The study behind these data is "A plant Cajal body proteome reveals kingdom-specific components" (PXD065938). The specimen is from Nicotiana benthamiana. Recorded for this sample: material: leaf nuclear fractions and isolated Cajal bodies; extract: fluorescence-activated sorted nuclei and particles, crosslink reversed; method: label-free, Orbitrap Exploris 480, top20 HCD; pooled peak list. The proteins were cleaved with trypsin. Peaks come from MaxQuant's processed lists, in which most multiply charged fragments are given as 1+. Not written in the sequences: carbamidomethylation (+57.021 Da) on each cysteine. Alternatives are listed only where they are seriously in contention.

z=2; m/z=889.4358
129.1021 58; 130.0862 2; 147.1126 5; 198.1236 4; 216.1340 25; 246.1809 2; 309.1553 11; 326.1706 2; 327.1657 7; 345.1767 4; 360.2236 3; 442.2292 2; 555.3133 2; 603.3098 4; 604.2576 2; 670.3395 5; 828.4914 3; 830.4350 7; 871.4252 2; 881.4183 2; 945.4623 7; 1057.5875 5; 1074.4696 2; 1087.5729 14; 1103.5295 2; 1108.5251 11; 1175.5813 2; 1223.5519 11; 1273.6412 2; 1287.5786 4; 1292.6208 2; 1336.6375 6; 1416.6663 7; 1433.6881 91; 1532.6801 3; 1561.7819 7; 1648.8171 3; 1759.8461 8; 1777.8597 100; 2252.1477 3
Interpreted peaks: 147.11 [y1], 246.18 [y2], 360.22 [y3], 603.31 [y5], 830.44 [y7], 945.46 [y8], 1108.53 [y9], 1223.55 [y10], 1336.64 [y11], 1433.69 [y12], 1561.78 [y13], 1648.82 [y14], 345.18 [b3], 442.23 [b4], 555.31 [b5], 670.34 [b6], 1532.68 [b13], 129.10 [y1-H2O], 130.09 [y1-NH3], 1416.67 [y12-NH3], 327.17 [b3-H2O], 1777.86 [precursor], 198.12 [internal SK-H2O], 216.13 [internal SK], 326.17 [internal PLD], 604.26 [internal PLDYD]
Interpretation: [+42.0106]-SSKPLDYDNLNENVK
Probability: 0.99
Mods: acetylation on the N-terminus
Formula: C76H120N20O29
Precursor mass error: +2.3 ppm
Neutral mass: 1776.857 Da